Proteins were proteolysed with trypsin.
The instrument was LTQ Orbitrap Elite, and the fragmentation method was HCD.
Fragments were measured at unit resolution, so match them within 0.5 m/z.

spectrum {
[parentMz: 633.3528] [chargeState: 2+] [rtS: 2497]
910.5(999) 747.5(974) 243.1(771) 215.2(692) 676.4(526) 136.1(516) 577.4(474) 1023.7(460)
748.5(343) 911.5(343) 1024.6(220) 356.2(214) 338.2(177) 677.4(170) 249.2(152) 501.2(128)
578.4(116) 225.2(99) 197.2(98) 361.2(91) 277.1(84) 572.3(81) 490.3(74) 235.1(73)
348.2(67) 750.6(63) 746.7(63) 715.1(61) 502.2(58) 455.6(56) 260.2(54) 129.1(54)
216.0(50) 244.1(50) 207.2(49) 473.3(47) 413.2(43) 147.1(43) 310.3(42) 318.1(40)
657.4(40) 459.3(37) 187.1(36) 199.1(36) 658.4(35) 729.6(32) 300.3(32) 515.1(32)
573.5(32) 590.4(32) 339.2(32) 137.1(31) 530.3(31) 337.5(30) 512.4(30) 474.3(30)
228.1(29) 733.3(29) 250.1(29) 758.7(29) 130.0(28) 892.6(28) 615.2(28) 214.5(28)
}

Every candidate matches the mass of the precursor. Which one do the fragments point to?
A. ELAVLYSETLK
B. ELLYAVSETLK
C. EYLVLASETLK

B (ELLYAVSETLK).

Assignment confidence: 99%
Identified fragments:
147.1,y_1
260.2,y_2
361.2,y_3
490.3,y_4
577.4,y_5
676.4,y_6
747.5,y_7
910.5,y_8
1023.7,y_9
512.4,y_9++
243.1,b_2
356.2,b_3
590.4,b_5
473.3,y_4-NH3
892.6,y_8-H2O
225.2,b_2-H2O
338.2,b_3-H2O
501.2,b_4-H2O
572.3,b_5-H2O
215.2,a_2
136.1,Y immonium
502.2,b_4-H2O isotope
573.5,b_5-H2O isotope
578.4,y_5 isotope
677.4,y_6 isotope
748.5,y_7 isotope
911.5,y_8 isotope
1024.6,y_9 isotope